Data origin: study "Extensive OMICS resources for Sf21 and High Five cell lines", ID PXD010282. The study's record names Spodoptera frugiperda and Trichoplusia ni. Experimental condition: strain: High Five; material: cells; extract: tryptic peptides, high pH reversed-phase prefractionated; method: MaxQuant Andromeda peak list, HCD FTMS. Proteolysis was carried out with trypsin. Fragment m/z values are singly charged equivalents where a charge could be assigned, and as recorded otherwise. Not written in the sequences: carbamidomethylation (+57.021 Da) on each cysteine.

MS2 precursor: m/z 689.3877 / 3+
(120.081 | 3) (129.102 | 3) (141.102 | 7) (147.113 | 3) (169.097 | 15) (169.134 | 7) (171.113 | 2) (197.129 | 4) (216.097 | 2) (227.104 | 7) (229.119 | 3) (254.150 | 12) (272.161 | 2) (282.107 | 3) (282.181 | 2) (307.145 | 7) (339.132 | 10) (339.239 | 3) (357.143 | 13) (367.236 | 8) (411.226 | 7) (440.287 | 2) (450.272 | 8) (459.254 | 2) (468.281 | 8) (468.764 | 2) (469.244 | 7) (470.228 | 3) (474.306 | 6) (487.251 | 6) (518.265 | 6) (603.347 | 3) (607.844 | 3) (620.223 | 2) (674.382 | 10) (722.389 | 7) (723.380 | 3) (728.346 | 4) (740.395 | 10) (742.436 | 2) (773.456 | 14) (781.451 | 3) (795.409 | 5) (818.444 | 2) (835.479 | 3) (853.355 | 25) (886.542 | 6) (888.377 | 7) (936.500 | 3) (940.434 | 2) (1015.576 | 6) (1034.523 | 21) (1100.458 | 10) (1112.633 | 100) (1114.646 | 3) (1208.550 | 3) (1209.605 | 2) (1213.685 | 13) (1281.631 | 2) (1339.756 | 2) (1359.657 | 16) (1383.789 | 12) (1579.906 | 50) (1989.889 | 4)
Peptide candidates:
- QSTGLPVGLTPEIVAEAQKK | 0.99
PTMs: none | Elemental formula: C91H156N24O30 | Calculated monoisotopic mass: 2065.1419 Da | Mass error: -0.3 ppm | Explained intensity: 64% | Cleavages seen: 13 of 19 | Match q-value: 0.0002 | Organism: Trichoplusia ni | Order not shown by the fragments: Q1-S2, T3-L5, P6-V7, A17-K19
Interpreted peaks: y_1-H2O+ at 129.102, y_1+ at 147.113, PV-CO internal at 169.134, GL internal at 171.113, PV internal at 197.129, b_2+ at 216.097, PE internal at 227.104, PVG internal at 254.150, TGL internal at 272.161, b_4-NH3+ at 357.143, GLPV internal at 367.236, a_5+ at 459.254, PVGLT internal at 468.281, b_5-H2O+ at 469.244, b_5-NH3+ at 470.228, y_4+ at 474.306, b_5+ at 487.251, y_5+ at 603.347, y_6+ at 674.382, b_8-H2O+ at 722.389, b_8-NH3+ at 723.380, b_8+ at 740.395, y_7+ at 773.456, y_15-H2O++ at 781.451, b_9-H2O+ at 835.479, y_8+ at 886.542, b_10-H2O+ at 936.500, y_9+ at 1015.576, y_10+ at 1112.633, y_11+ at 1213.685, y_13+ at 1383.789, y_15+ at 1579.906